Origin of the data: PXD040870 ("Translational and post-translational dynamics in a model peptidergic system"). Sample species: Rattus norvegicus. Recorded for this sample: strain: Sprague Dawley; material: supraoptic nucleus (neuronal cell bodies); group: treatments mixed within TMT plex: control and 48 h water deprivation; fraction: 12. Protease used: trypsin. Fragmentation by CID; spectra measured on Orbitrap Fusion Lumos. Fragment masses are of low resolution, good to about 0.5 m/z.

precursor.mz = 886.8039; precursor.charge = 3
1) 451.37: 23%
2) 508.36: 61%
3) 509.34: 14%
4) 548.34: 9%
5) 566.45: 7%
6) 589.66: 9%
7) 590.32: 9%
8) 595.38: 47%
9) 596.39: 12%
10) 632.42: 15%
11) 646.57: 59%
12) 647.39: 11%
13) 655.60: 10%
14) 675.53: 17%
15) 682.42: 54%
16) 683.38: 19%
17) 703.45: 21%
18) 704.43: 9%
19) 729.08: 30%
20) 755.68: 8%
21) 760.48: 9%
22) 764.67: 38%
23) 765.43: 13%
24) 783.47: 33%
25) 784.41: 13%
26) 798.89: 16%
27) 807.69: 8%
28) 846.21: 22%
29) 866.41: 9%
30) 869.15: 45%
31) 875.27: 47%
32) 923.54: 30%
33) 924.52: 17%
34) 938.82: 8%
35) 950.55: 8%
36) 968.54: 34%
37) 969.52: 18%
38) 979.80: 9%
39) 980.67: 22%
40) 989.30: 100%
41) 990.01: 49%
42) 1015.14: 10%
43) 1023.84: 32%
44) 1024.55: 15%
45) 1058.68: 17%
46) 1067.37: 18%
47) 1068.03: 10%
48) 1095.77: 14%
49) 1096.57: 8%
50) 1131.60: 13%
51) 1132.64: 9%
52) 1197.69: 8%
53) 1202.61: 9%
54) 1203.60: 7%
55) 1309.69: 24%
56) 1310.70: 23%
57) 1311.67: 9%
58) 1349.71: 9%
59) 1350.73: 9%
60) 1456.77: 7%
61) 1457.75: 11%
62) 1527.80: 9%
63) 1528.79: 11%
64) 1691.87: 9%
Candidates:
1) (+304.21)-DVLAGYN(+0.98)GTIFAYGQTSSGK(+304.21) (0.90)
Mods: a TMTpro tag on the N-terminus, deamidation on N7 and a TMTpro tag on K20 | Molecular formula: C107[13C]14H186N24[15N]4O38 | Monoisotopic mass: 2657.3834 Da | Mass error: +2.4 ppm | Bond coverage: 14 of 19 | Protein: Kinesin heavy chain isoform 5A (Kif5a, Q6QLM7) | Protein positions: 73-92 | Species: Rattus norvegicus
Assignments:
ion	m/z
y1	451.37
y2	508.36
y2 iso1	509.34
b8(2+)	548.34
y8(2+)	566.45
y3	595.38
y3 iso1	596.39
b3	632.42
b10-H2O(2+)	646.57
b10(2+)	655.60
y10(2+)	675.53
y4	682.42
y4 iso1	683.38
b4	703.45
b4 iso1	704.43
b11(2+)	729.08
b5	760.48
b12(2+)	764.67
y5	783.47
y5 iso1	784.41
b13(2+)	846.21
b6	923.54
b6 iso1	924.52
b15(2+)	938.82
y7	968.54
y7 iso1	969.52
b16(2+)	989.30
b17-H2O(2+)	1023.84
b19-H2O(2+) or b8	1095.77
y8	1131.60
y8 iso1	1132.64
y9	1202.61
y9 iso1	1203.60
b10	1309.69
b10 iso1	1310.70
y10	1349.71
y10 iso1	1350.73
b11	1456.77
b12	1527.80